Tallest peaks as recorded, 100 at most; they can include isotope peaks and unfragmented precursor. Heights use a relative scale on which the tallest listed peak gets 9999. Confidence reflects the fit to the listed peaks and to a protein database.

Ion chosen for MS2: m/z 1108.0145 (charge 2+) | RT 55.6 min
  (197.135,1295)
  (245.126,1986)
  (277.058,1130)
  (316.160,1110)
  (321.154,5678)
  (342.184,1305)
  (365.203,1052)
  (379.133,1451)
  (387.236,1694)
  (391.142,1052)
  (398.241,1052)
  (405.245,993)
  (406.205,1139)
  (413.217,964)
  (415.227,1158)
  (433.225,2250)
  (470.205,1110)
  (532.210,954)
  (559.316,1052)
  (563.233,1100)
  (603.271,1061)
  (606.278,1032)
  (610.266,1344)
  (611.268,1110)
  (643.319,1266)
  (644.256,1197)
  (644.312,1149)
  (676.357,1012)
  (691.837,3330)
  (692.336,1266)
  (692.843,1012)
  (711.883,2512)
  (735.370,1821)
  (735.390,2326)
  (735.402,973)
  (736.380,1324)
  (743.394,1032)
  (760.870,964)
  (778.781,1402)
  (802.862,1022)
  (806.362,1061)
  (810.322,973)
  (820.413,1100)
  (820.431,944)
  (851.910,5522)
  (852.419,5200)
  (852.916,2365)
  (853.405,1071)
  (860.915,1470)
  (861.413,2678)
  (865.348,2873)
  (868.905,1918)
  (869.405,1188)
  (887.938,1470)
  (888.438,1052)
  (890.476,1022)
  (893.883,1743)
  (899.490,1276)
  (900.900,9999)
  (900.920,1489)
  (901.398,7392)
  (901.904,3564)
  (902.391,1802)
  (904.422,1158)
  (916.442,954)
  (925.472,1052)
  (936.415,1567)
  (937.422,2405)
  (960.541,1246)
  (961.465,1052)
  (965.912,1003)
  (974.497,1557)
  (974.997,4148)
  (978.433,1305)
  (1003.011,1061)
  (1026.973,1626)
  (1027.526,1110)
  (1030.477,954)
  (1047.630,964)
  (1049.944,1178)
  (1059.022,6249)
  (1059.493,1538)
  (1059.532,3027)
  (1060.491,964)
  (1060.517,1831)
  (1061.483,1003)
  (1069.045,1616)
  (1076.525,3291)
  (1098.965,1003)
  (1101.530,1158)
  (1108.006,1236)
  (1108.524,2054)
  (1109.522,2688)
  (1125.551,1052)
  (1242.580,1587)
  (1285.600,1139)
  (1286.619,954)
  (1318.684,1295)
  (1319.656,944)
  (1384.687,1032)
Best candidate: VPFAPGPS[Phospho]PPPLLGNM[Oxidation]DQER
ID confidence: good
PTMs: phosphorylation on S8 and oxidation on M16 | Elemental formula: C95H148N25O32PS | Precursor error: -1.6 ppm | Explained intensity: 41% | Backbone bonds with an ion: 6 of 19 | Source protein: GRB10-interacting GYF protein 1 (GIGYF1, O75420) | Residues: 531-550 | Neutral mass: 2214.014 Da | Order not fixed by the main ion series: V1-F3, P5-S8, P10-L12, G14-R20
Fragment assignments:
387.236	a4
398.241	internal LLGN
405.245	internal PPPL
413.217	internal PFAP
415.227	b4
643.319	y11++
691.837	y12++
692.336	y12++ M+1
692.843	y12++ M+2
735.390	b8-H3PO4
851.910	y16-H3PO4++
852.419	y16-H3PO4++ M+1
852.916	y16-H3PO4++ M+2
865.348	y7
868.905	y16-CH4SO++
869.405	y16-CH4SO++ M+1
900.900	y16++
901.398	y16++ M+1
901.904	y16++ M+2
904.422	y17-CH4SO++
936.415	y17++
978.433	y8
1049.944	y19-NH3++
1059.022	p-H3PO4++
1059.532	p-H3PO4++ M+1
1108.006	p++
1285.600	y11

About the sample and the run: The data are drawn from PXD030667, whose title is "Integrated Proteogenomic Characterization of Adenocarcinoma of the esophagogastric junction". Species: Homo sapiens. The proteins were cleaved with trypsin. The instrument was autoflex.